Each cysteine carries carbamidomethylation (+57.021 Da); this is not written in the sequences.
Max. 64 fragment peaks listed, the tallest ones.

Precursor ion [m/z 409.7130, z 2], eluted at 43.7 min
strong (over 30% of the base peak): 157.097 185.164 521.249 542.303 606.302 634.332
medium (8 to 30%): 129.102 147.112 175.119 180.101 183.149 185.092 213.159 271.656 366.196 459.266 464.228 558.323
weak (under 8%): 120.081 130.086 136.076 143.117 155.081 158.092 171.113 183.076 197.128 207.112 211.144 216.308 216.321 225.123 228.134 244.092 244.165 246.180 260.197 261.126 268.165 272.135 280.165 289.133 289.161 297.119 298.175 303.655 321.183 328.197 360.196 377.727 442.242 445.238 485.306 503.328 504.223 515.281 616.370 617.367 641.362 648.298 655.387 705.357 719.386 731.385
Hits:
* SPLGGTMR, 0.99
PTMs: none
Elemental formula: C33H59N11O11S
Monoisotopic mass: 817.4116 Da
Error: -0.2 ppm
Backbone bonds with an ion: 5 of 7
Residues the ladder does not order: G5-M7
Annotated peaks: y5 at 521.25, y6 at 634.33, a2 at 157.10, b2 at 185.09, internal-PL-28 at 183.15, y7^2+ at 366.20, y1 at 175.12, y4 at 464.23, internal-PL at 211.14, y1-17 at 158.09, b3-18 at 280.17, y5-17 at 504.22, y2-17 at 289.13, internal-LG-28 at 143.12, y5^2+ at 261.13, b3 at 298.18, y7 at 731.39, internal-PLG at 268.17, internal-LG at 171.11, internal-LGG at 228.13

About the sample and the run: Sample from Nautilia sp. PV-1. The sample: strain: PV-1; material: cells; genome: NZ_CP026530. The digest was prepared with trypsin. The instrument was Q Exactive HF.